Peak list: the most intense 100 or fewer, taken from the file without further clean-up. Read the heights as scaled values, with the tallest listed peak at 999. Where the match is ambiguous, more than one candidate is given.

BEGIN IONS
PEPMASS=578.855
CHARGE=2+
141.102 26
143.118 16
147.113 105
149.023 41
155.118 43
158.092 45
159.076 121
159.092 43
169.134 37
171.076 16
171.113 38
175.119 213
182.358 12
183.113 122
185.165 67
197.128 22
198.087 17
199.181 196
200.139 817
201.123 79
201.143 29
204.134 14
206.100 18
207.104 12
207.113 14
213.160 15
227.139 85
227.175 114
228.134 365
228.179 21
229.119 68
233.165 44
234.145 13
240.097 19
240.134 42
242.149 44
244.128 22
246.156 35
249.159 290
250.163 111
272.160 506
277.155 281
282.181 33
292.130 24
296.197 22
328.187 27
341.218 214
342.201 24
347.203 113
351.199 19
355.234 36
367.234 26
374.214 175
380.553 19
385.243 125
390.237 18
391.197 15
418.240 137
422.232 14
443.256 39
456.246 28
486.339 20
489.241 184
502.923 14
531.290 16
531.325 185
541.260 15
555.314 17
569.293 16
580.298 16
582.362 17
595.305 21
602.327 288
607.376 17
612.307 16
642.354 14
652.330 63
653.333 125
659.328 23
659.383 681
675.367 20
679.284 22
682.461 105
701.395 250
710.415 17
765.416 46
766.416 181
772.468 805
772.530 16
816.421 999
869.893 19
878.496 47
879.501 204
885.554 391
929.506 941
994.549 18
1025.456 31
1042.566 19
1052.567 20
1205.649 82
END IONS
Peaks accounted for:
772.47 y7
659.38 y6
272.16 b3
885.55 y8
175.12 y1
531.33 y5
418.24 y4
385.24 b4
159.08 b2
347.20 y3
158.09 y1-NH3
355.23 internal LIQ
246.16 y2
367.23 b4-H2O
244.13 internal ATA
642.35 y6-NH3
Proposed peptide: SALLIQLATAR [near certain, 99%]
Monoisotopic mass: 1155.6976 Da; Share of listed intensity explained: 31%; Protein's organism: Mus musculus; Residues the ladder does not order: S1-A2

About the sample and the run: Organism of origin: Mus musculus. Conditions of this sample: material: RNA pull-down eluate from differentiated neuronal cell lysate; extract: desthiobiotinylated RNA affinity purification. Proteins were proteolysed with trypsin. For these measurements the instrument was Q Exactive HF. Multiply charged fragments may be listed at their singly charged m/z, since the data were charge-deconvoluted.